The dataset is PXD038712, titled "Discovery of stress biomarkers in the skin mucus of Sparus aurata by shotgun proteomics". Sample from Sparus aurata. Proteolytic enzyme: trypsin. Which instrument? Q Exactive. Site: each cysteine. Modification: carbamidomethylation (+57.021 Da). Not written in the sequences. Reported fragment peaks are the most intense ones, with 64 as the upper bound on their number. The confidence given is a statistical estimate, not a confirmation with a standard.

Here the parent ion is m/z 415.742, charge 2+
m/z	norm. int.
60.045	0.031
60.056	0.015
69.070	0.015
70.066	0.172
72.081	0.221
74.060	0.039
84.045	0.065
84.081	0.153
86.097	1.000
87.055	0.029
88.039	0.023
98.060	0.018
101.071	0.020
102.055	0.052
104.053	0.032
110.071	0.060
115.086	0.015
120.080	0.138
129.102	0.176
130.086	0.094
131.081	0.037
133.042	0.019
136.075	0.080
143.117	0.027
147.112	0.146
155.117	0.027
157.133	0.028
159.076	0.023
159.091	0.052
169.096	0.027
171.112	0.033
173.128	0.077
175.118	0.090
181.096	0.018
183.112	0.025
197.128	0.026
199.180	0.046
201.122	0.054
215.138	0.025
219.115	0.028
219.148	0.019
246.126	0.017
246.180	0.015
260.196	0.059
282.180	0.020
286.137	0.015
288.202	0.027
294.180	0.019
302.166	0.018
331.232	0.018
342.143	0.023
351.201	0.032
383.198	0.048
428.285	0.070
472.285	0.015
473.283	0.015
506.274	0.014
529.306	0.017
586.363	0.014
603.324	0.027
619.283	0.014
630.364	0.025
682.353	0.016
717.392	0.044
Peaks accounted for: 86.10 [Imm-L/I], 129.10 [y(1)-H2O], 70.07 [Imm-P], 84.08 [Imm-K-NH3], 147.11 [y(1)], 130.09 [y(1)-NH3], 173.13 [a(2)], 428.29 [y(4)], 260.20 [y(2)], 201.12 [b(2)], 717.39 [y(7)], 131.08 [int. SA-CO], 104.05 [Imm-M], 60.05 [Imm-S], 169.10 [int. PA], 630.36 [y(6)], 183.11 [b(2)-H2O], 159.08 [int. SA], 282.18 [int. PAL], 331.23 [y(3)]
Proposed peptide: LSAMPALK
Assignment confidence: 0.99
Elemental formula: C37H67N9O10S
Cleavages seen: 6 of 7
Protein match: Leucine rich repeat containing 20 (LRRC20, A0A671XYZ0)
Protein's organism: Sparus aurata
Residues the ladder does not order: A3-M4